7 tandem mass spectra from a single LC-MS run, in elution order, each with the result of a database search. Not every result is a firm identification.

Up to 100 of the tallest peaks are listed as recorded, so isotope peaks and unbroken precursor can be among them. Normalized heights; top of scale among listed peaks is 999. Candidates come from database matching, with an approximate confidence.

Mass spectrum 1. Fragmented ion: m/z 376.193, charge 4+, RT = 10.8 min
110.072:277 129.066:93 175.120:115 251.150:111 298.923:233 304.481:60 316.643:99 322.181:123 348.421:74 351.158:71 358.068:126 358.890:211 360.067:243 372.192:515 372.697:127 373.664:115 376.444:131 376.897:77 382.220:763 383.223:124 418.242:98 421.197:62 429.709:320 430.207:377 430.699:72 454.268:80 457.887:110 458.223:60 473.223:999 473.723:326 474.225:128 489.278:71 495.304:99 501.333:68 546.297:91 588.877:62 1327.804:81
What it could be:
  LHELHDNPGAN[+0.9840]RK | moderate
Ions assigned: immonium H (110.072); b2+ (251.150); y6++ (322.181); y3+ (418.242); b7-H2O++ (421.197); b7++ (430.207); y4+ (489.278); y5+ (546.297)

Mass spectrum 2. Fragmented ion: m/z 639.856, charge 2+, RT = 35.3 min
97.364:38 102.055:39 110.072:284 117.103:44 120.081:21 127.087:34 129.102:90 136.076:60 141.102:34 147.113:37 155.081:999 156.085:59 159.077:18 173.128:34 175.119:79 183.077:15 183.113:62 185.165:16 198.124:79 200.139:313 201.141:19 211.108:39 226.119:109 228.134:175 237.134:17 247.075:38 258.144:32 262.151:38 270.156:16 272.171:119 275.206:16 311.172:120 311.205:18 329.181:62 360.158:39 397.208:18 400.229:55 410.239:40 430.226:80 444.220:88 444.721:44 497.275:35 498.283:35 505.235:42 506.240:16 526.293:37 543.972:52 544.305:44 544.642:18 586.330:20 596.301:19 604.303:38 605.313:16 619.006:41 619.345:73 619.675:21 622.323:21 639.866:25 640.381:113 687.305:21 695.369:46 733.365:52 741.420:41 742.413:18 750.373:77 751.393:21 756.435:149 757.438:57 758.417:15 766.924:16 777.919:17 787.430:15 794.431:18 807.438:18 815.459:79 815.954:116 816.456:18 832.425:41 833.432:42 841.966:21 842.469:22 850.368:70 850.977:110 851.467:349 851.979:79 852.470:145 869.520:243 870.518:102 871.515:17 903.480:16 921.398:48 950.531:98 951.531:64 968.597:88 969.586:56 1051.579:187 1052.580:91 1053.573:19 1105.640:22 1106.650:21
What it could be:
  NLTVGVSEGFKK | very high
Mods: none
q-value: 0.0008
Ions assigned: immonium E (102.055); immonium F (120.081); y1-H2O+ (129.102); y1+ (147.113); a2+ (200.139); a2+ 13C (201.141); b2-NH3+ (211.108); b2+ (228.134); int(TVG) (258.144); y2+ (275.206); b3-H2O+ (311.172); b3+ (329.181); b4-H2O+ (410.239); y10++ (526.293); y6+ (695.369); y7+ (794.431); y8+ (851.467); y8+ 13C (852.470); y9+ (950.531); y9+ 13C (951.531); y10+ (1051.579); y10+ 13C (1052.580)

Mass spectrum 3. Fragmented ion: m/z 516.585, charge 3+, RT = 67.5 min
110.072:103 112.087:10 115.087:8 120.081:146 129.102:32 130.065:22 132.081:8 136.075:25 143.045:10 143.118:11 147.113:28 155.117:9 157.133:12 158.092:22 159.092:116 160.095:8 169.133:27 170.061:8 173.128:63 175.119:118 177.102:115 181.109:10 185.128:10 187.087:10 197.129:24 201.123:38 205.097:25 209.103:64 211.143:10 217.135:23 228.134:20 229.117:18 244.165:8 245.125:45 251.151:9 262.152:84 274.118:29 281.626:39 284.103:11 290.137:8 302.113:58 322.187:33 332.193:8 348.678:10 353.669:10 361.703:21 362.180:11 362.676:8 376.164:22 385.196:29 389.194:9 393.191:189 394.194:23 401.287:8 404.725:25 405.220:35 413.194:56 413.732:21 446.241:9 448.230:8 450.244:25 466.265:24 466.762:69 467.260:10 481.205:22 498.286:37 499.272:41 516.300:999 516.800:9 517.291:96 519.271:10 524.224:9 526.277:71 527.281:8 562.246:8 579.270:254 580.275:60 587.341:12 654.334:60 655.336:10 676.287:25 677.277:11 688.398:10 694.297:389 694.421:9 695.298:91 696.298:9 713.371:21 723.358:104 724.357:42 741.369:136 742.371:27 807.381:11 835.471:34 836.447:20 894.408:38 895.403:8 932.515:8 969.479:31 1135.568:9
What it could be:
  GFAHLQSIDWMSR | very high
Mods: none
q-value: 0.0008
Ions assigned: immonium H (110.072); immonium R-NH3 (112.087); immonium F (120.081); y1-NH3+ (158.092); immonium W (159.092); immonium W 13C (160.095); int(SI-CO) (173.128); y1+ (175.119); a2+ (177.102); int(AH-CO) (181.109); b2-H2O+ (187.087); int(SI) (201.123); b2+ (205.097); int(AH) (209.103); int(ID) (229.117); y2-NH3+ (245.125); int(HL) (251.151); y2+ (262.152); int(DW-CO) (274.118); y4-NH3++ (281.626); y4++ (290.137); int(DW) (302.113); int(AHL) (322.187); b7-H2O++ (362.180); b7-NH3++ (362.676); y3-NH3+ (376.164); a4+ (385.196); y3+ (393.191); y3+ 13C (394.194); b4+ (413.194); int(AHLQ) (450.244); a5+ (498.286); b5+ (526.277); b5+ 13C (527.281); y4-NH3+ (562.246); y4+ (579.270); y4+ 13C (580.275); b6+ (654.334); b6+ 13C (655.336); y5-H2O+ (676.287); y5-NH3+ (677.277); y5+ (694.297); y5+ 13C (695.298); y5+ 13C2 (696.298); a7+ (713.371); b7-H2O+ (723.358); b7-H2O+ 13C (724.357); b7+ (741.369); b7+ 13C (742.371); y6+ (807.381); b8-H2O+ (836.447); y7+ (894.408); b9+ (969.479); y9+ (1135.568)

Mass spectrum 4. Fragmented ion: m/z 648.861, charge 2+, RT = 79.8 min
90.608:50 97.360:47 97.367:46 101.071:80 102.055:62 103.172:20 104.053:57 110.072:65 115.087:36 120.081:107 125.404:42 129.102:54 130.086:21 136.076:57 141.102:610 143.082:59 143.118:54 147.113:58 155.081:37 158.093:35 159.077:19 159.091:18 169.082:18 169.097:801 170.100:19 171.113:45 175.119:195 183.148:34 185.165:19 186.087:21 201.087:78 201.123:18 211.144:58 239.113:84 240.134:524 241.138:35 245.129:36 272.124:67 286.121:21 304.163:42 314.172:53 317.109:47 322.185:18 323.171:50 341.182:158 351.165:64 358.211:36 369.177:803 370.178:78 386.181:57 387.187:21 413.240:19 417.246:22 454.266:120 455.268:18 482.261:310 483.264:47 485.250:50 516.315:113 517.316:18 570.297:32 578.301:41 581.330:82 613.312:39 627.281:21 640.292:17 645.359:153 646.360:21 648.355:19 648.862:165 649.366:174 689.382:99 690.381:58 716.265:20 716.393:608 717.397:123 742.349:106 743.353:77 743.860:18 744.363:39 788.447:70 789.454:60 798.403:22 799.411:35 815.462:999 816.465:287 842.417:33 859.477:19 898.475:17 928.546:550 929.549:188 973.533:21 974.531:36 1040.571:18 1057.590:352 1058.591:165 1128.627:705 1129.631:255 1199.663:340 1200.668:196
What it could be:
  PAAEIVAEVLER | very high
Mods: none
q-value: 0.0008
Ions assigned: immonium E (102.055); int(AA-CO) (115.087); a2+ (141.102); int(AA) (143.082); int(VA-CO) (143.118); y1-NH3+ (158.093); b2+ (169.097); b2+ 13C (170.100); int(VA) (171.113); y1+ (175.119); int(AE) (201.087); b3+ (240.134); b3+ 13C (241.138); int(AAE) (272.124); y2+ (304.163); int(AEI) (314.172); a4+ (341.182); b4-H2O+ (351.165); b4+ (369.177); b4+ 13C (370.178); int(AEIV) (413.240); y3+ (417.246); a5+ (454.266); a5+ 13C (455.268); b5+ (482.261); b5+ 13C (483.264); y4+ (516.315); y4+ 13C (517.316); b6+ (581.330); y5+ (645.359); y5+ 13C (646.360); p++ (648.862); p++ 13C (649.366); y6+ (716.393); y6+ 13C (717.397); y7+ (815.462); y7+ 13C (816.465); y8+ (928.546); y8+ 13C (929.549); y9-NH3+ (1040.571); y9+ (1057.590); y9+ 13C (1058.591); y10+ (1128.627); y10+ 13C (1129.631); y11+ (1199.663); y11+ 13C (1200.668)

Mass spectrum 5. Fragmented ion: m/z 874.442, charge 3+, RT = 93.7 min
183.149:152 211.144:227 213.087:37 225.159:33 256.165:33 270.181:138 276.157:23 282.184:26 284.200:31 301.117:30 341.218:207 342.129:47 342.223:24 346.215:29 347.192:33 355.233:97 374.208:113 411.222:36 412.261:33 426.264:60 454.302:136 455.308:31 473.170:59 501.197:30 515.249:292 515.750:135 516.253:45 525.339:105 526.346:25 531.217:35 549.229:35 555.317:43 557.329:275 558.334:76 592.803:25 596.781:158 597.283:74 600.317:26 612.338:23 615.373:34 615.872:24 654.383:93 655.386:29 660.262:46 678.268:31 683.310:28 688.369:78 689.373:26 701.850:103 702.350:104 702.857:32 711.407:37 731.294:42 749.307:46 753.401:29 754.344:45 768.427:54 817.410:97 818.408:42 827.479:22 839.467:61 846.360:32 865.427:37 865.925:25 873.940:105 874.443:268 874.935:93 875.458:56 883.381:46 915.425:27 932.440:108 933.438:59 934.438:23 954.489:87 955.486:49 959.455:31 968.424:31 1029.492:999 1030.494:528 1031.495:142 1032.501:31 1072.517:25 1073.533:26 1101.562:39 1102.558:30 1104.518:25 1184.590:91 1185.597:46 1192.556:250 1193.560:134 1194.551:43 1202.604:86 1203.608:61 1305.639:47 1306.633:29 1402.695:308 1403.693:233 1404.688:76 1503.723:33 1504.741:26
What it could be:
  AVVALAEGGADFTP[+15.9949]LYPDEMPLAEK with an M+1 precursor | high
Mods: oxidation on P14
Ions assigned: int(PL-CO) (183.149); int(PL) (211.144); int(PD) (213.087); int(ALA) (256.165); b3+ (270.181); y2+ (276.157); b4+ (341.218); int(PDE) (342.129); b4+ 13C (342.223); y3+ (347.192); int(VALA) (355.233); int(LYP) (374.208); int(PLAE) (411.222); b5+ (454.302); b5+ 13C (455.308); int(PDEM) (473.170); y9++ (515.249); y9++ 13C (515.750); y9++ 13C2 (516.253); b6+ (525.339); b6+ 13C (526.346); y5+ (557.329); y5+ 13C (558.334); y10++ (596.781); y10++ 13C (597.283); b7+ (654.383); b7+ 13C (655.386); int(PDEMPL) (683.310); y6+ (688.369); y6+ 13C (689.373); b8+ (711.407); b9+ (768.427); y7+ (817.410); y7+ 13C (818.408); b10+ (839.467); y8+ (932.440); y8+ 13C (933.438); y8+ 13C2 (934.438); b11+ (954.489); b11+ 13C (955.486); y9+ (1029.492); y9+ 13C (1030.494); y9+ 13C2 (1031.495); y9+ 13C3 (1032.501); b12+ (1101.562); b12+ 13C (1102.558); b13-H2O+ (1184.590); b13-H2O+ 13C (1185.597); y10+ (1192.556); y10+ 13C (1193.560); b13+ (1202.604); b13+ 13C (1203.608); y11+ (1305.639); y11+ 13C (1306.633)

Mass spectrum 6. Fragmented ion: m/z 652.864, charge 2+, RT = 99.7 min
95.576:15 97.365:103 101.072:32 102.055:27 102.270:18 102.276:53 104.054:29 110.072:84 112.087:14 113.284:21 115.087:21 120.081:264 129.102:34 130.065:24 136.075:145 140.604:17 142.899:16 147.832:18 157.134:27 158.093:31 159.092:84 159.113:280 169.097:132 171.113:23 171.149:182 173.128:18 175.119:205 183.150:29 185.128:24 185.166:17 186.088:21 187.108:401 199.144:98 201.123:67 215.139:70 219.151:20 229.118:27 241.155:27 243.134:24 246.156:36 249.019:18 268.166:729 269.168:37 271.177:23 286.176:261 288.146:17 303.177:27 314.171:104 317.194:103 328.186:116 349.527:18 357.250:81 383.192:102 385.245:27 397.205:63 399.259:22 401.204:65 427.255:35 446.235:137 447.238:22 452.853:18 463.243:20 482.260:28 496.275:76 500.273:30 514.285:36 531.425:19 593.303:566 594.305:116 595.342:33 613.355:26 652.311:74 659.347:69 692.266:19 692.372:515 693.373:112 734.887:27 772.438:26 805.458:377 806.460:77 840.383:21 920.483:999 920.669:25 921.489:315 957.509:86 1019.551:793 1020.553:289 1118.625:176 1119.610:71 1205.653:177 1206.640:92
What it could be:
  VSVVDLVFEAAR | very high
Mods: none
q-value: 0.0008
Ions assigned: immonium E (102.055); immonium R-NH3 (112.087); immonium F (120.081); y1-NH3+ (158.093); a2+ (159.113); b2-H2O+ (169.097); int(VV-CO) (171.149); y1+ (175.119); b2+ (187.108); int(VV) (199.144); int(DL-CO) (201.123); int(DL) (229.118); y2+ (246.156); b3-H2O+ (268.166); b3-H2O+ 13C (269.168); b3+ (286.176); int(VVD) (314.171); y3+ (317.194); int(VDL) (328.186); a4+ (357.250); b4+ (385.245); int(SVVD) (401.204); int(VVDL) (427.255); y4+ (446.235); y4+ 13C (447.238); b5-H2O+ (482.260); b5+ (500.273); y5+ (593.303); y5+ 13C (594.305); b6-H2O+ (595.342); b6+ (613.355); y6+ (692.372); y6+ 13C (693.373); y7+ (805.458); y7+ 13C (806.460); y8+ (920.483); y8+ 13C (921.489); y9+ (1019.551); y9+ 13C (1020.553); y10+ (1118.625); y11+ (1205.653)

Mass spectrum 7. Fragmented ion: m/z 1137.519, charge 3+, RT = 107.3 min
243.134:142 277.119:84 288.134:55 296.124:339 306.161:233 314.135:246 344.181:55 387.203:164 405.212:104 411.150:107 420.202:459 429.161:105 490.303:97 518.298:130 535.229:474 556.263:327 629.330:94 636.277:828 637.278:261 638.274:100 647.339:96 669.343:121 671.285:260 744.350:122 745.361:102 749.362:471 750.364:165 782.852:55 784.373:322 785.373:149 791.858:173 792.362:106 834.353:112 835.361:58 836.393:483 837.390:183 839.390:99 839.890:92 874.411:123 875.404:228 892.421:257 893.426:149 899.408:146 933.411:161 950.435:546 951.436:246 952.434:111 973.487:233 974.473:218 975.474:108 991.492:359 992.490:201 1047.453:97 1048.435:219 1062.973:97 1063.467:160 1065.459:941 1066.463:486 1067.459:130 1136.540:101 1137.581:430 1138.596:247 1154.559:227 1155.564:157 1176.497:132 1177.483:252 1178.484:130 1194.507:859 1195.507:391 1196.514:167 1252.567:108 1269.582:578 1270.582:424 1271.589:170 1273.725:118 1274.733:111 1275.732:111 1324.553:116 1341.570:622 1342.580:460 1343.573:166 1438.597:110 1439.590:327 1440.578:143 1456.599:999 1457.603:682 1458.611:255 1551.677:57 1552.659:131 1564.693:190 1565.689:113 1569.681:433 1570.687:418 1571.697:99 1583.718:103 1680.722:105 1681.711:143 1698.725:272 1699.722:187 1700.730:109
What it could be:
  FGTVIENMVYDP[+15.9949]DTLELDFEDNSLTDNMR with an M+1 precursor | high
Mods: oxidation on P12
Ions assigned: int(IE) (243.134); int(FE) (277.119); b3-H2O+ (288.134); y2+ (306.161); int(TLE) (344.181); b4-H2O+ (387.203); b4+ (405.212); y3+ (420.202); a5+ (490.303); b5+ (518.298); y4+ (535.229); b6-H2O+ (629.330); y5+ (636.277); y5+ 13C (637.278); b6+ (647.339); y11++ (671.285); b7-NH3+ (744.350); y6+ (749.362); y6+ 13C (750.364); y7+ (836.393); y7+ 13C (837.390); b8-H2O+ (874.411); b8-NH3+ (875.404); b8+ (892.421); b8+ 13C (893.426); y8-NH3+ (933.411); y8+ (950.435); y8+ 13C (951.436); y8+ 13C2 (952.434); b9-H2O+ (973.487); b9-NH3+ (974.473); b9-NH3+ 13C (975.474); b9+ (991.492); b9+ 13C (992.490); y9-H2O+ (1047.453); y9-NH3+ (1048.435); y9+ (1065.459); y9+ 13C (1066.463); y9+ 13C2 (1067.459); b10+ (1154.559); b10+ 13C (1155.564); y10-H2O+ (1176.497); y10-NH3+ (1177.483); y10-NH3+ 13C (1178.484); y10+ (1194.507); y10+ 13C (1195.507); y10+ 13C2 (1196.514); b11-NH3+ (1252.567); b11+ (1269.582); b11+ 13C (1270.582); b11+ 13C2 (1271.589); y11-NH3+ (1324.553); y11+ (1341.570); y11+ 13C (1342.580); y11+ 13C2 (1343.573); y12-H2O+ (1438.597); y12-NH3+ (1439.590); y12+ (1456.599); y12+ 13C (1457.603); y12+ 13C2 (1458.611); y13-H2O+ (1551.677); y13+ (1569.681); y13+ 13C (1570.687); y13+ 13C2 (1571.697); y14-H2O+ (1680.722); y14-NH3+ (1681.711); y14+ (1698.725); y14+ 13C (1699.722); y14+ 13C2 (1700.730)

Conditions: The sample derives from Paracoccus denitrificans SD1. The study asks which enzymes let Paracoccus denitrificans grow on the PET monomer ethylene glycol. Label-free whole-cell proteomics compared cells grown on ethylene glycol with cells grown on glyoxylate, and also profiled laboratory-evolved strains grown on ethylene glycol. Sample conditions: material: cells. Enzymatic digestion was performed using trypsin. Measured on Orbitrap Exploris 480 (HCD).